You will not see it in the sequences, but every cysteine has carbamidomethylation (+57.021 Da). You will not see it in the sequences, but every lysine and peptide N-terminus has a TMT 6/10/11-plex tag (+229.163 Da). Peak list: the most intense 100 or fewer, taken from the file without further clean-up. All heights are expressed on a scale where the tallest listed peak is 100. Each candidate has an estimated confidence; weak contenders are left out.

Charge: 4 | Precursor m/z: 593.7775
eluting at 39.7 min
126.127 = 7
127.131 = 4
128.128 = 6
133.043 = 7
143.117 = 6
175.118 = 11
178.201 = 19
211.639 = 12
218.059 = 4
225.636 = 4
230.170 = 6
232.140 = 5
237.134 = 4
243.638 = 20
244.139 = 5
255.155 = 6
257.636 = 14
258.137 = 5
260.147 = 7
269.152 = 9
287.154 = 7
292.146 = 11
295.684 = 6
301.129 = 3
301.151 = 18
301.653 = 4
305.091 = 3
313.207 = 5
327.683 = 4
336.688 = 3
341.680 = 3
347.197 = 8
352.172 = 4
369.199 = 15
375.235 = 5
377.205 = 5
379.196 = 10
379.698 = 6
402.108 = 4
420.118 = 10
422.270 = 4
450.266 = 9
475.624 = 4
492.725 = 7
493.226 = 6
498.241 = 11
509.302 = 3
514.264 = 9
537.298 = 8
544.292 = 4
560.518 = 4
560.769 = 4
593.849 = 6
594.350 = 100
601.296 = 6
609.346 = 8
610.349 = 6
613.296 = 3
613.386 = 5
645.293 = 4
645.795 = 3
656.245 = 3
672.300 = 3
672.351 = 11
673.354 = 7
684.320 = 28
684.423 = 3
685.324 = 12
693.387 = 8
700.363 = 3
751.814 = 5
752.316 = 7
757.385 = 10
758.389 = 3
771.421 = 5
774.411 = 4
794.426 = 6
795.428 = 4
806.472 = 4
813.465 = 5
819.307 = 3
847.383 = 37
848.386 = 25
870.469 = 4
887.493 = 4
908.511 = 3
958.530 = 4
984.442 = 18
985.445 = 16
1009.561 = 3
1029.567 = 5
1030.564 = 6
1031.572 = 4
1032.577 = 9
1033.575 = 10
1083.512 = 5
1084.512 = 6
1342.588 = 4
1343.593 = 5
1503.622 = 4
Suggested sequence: M[Oxidation]HSVGICGSDVHYWEHGR
Estimated probability: 0.99
Other possibilities: nothing close
PTMs: oxidation on M1; Molecular formula: C99[13C]4H151N30[15N]O30S2; Calculated monoisotopic mass: 2371.0789 Da; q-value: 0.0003; From protein: Sorbitol dehydrogenase (Sord, Q64442); Species: Mus musculus; Measured neutral mass: 2371.081 Da
Fragment assignments:
126.127,reporter
127.131,reporter
128.128,reporter
133.043,imm. C(cam)
175.118,y1
230.170,cleaved tag
232.140,y2
257.636,b2^2
258.137,b2^2 13C
292.146,b3-18^2
301.151,b3^2
301.653,b3^2 13C
305.091,internal-CGS
341.680,b4-18^2
352.172,y3-17
369.199,y3
377.205,b1
379.196,b5^2
379.698,b5^2 13C
420.118,internal-CGSD
450.266,b2-64
492.725,y7^2
493.226,y7^2 13C
498.241,y4
514.264,b2
537.298,b3-64
601.296,b3
645.293,b10^2
645.795,b10^2 13C
684.320,y5
685.324,y5 13C
693.387,b5-64
700.363,b4
751.814,y12^2
752.316,y12^2 13C
757.385,b5
758.389,b5 13C
806.472,b6-64
847.383,y6
848.386,y6 13C
870.469,b6
984.442,y7
985.445,y7 13C
1083.512,y8
1084.512,y8 13C
1342.588,y11
1343.593,y11 13C

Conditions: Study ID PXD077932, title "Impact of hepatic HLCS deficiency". Organism(s): Mus musculus. Sample details: run type: fraction series; material: liver; genotype: Hlcs floxed; time: 24 h fasted; tmt mix: eGFP-injected control and iCre-injected Hlcs liver knockout; fraction: 17. Enzyme: trypsin. For these measurements the instrument was Orbitrap Fusion Lumos and fragmentation was done by HCD.